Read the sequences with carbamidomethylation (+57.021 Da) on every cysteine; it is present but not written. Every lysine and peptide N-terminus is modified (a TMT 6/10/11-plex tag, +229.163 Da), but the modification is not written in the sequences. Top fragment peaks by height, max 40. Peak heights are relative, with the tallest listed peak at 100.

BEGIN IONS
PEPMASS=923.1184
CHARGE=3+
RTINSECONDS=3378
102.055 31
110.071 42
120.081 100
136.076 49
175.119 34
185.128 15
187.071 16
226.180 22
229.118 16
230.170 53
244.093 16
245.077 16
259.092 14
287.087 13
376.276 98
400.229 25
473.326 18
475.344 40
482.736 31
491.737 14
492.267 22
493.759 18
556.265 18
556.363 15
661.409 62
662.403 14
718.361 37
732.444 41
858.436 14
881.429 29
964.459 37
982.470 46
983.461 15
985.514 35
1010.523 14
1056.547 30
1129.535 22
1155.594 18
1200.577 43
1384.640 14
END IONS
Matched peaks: 120.081 (immonium F); 376.276 (y1); 661.409 (y4); 230.170 (cleaved tag); 136.076 (immonium Y); 982.470 (b6); 1200.577 (b8); 732.444 (y5); 475.344 (y2); 718.361 (b4); 964.459 (b6-H2O); 102.055 (immonium E); 881.429 (b5); 1129.535 (b7); 492.267 (b2); 187.071 (internal-AD); 229.118 (internal-EV); 245.077 (internal-DE); 185.128 (internal-AI); 259.092 (internal-EE)
Possible identities:
  DFPEYTFAIADEEDYAGEVK [high, 99%]
Modified residues: only the fixed ones
Monoisotopic mass: 2766.3318 Da
Cleavages seen: 10 of 19
From protein: Protein disulfide-isomerase A4 (PDIA4, P13667)
Precursor neutral mass: 2766.333 Da
Order taken from the database: D1-F2, P3-E4, I9-Y15, G17-E18

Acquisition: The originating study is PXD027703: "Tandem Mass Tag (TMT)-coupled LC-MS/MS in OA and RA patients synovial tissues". Sample from Homo sapiens. Sample details: run type: fraction series; material: synovial tissue; mixed groups: rheumatoid arthritis pools and osteoarthritis pools; extract: high pH reversed-phase peptide fraction. Cleaved with trypsin. MS/MS on Q Exactive, fragmentation by HCD.